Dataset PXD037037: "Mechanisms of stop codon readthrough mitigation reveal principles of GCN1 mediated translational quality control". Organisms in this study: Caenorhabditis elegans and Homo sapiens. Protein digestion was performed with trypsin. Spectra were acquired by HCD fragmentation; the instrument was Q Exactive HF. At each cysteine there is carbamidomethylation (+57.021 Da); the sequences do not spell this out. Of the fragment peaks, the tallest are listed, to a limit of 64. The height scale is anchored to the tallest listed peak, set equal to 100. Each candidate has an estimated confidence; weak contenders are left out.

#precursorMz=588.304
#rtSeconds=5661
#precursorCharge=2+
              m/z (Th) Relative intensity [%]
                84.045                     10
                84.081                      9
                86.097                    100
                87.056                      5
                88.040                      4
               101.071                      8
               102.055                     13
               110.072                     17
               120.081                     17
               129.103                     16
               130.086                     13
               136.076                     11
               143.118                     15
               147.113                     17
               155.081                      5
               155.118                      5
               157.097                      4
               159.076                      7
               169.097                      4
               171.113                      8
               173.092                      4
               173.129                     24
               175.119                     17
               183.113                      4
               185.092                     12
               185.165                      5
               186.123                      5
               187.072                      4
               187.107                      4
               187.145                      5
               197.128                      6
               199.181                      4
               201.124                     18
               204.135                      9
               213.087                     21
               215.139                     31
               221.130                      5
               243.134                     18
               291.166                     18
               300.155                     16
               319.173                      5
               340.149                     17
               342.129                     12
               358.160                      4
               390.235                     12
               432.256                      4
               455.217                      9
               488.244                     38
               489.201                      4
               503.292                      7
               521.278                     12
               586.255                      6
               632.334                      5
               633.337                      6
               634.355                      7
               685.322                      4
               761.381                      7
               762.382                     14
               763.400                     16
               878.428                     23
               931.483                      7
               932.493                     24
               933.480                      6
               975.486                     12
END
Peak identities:
mz,ion
147.113,y1 +K
204.135,y2 +G
291.166,y3 +S
390.235,y4 +V
521.278,y5 +M
634.355,y6 +L
763.400,y7 +E
878.428,y8 +D
975.486,y9 +P
488.244,y9++
201.124,b2 +LS
129.103,y1-H2O
130.086,y1-NH3
186.123,y2-H2O
187.107,y2-NH3
183.113,b2-H2O
173.129,a2
157.097,int SP-CO
185.092,int SP
213.087,int PD
215.139,int EL-CO
243.134,int EL
340.149,int DEL-H2O
342.129,int PDE
358.160,int DEL
455.217,int PDEL
489.201,int DELM
586.255,int PDELM
685.322,int PDELMV
84.045,E-H2O immonium
84.081,K-NH3 immonium
86.097,L/I immonium
88.040,D immonium
102.055,E immonium
Possible peptides:
1. LSPDELMVSGK, 99%
Mods: none; Monoisotopic mass: 1174.5904 Da; Share of listed intensity explained: 68%; Backbone bonds with an ion: 9 of 10; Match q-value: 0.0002; Source protein: Transthyretin-like family protein (ttr-8, Q95Y93); Residues: 49-59; Observed mass: 1174.593 Da